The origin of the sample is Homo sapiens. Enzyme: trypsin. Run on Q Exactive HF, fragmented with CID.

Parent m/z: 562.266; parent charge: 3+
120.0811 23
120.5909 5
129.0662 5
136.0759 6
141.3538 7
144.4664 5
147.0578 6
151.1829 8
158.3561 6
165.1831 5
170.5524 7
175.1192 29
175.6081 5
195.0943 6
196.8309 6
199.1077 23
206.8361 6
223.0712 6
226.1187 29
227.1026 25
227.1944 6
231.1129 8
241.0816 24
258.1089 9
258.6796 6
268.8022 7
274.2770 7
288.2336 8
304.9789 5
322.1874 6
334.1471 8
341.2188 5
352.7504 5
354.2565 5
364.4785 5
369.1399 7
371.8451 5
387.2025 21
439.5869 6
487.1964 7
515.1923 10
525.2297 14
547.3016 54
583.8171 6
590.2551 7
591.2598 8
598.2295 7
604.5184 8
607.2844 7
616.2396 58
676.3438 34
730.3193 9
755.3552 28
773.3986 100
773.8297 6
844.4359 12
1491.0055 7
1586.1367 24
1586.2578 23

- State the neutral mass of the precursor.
  That works out to 1683.776 Da: (m/z − 1.00728) × 3.

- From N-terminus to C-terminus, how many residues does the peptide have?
  It has 14 residues.

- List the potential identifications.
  {"TPQC[+57.0215]EPQAPEMLQR": "firm"}

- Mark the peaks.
  175.1192 y1 | 199.1077 b2 | 226.1187 internal PQ | 227.1026 internal EP | 387.2025 y6++ | 487.1964 b4 | 515.1923 internal PQC[+57.0215]E | 547.3016 y4 | 598.2295 b5-H2O | 616.2396 b5 | 676.3438 y5 | 773.3986 y6 | 844.4359 y7

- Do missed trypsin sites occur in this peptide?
  No missed sites.

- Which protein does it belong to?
  Nuclear factor NF-kappa-B p100 subunit (NFKB2, Q00653), residues 429 to 442.